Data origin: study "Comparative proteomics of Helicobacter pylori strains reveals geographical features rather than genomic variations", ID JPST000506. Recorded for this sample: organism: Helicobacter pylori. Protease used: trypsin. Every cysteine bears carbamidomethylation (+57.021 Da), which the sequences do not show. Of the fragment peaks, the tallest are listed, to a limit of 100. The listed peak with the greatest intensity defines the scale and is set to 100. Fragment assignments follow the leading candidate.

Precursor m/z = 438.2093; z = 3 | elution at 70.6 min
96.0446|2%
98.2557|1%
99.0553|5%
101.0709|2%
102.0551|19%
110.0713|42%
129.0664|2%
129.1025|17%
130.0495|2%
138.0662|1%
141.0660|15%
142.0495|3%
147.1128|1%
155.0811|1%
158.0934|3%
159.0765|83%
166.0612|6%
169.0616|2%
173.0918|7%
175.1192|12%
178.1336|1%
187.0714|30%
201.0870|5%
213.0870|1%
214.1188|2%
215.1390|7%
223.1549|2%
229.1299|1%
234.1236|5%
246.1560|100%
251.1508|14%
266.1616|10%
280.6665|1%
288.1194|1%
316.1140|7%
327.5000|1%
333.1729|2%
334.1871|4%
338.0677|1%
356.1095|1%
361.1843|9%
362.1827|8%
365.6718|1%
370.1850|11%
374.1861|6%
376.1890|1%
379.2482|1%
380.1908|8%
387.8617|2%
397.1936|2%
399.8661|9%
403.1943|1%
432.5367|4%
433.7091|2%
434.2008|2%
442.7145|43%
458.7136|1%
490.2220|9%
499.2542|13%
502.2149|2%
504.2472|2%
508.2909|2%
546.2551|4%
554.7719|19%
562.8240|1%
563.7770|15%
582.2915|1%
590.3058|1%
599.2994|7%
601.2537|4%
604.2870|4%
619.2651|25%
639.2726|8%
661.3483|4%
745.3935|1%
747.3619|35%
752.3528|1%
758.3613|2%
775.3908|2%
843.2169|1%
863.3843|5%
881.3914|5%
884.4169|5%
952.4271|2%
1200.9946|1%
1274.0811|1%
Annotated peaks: y1 +R at 175.1192 | y2 +A at 246.1560 | y3 +D at 361.1843 | y4 +E at 490.2220 | y5 +E at 619.2651 | y6 +K at 747.3619 | y6++ at 374.1861 | y7 +H at 884.4169 | y7++ at 442.7145 | y8++ +L at 499.2542 | y8+++ at 333.1729 | y9++ +E at 563.7770 | y9+++ at 376.1890 | y10++ +A at 599.2994 | y10+++ at 399.8661 | b2 +DA at 187.0714 | b3 +E at 316.1140 | b8 at 952.4271 | y1-NH3 at 158.0934 | y2-NH3 at 229.1299 | y5-H2O at 601.2537 | y6-NH3++ at 365.6718 | y7-H2O++ at 433.7091 | y7-NH3++ at 434.2008 | y9-H2O++ at 554.7719 | b2-H2O at 169.0616 | b7-H2O++ at 403.1943 | a2 at 159.0765 | a3 at 288.1194 | precursor-NH3+++ at 432.5367 | internal AE-CO at 173.0918 | internal AE at 201.0870 | internal LH-CO at 223.1549 | internal LH at 251.1508 | internal HK at 266.1616 | internal ELH-H2O at 362.1827 | internal LHK at 379.2482 | internal ELH at 380.1908 | internal KEED at 502.2149 | internal ELHK at 508.2909 | immonium E at 102.0551 | immonium H at 110.0713
Leading candidate: DAELHKEEDAR
How sure: secure, 99%
Modifications: none
Formula: C53H85N17O22
Monoisotopic mass: 1311.6055 Da
Intensity explained: 80%
Backbone bonds with an ion: 10 of 10
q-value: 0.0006
Organism: Helicobacter pylori
Order not fixed by the main ion series: none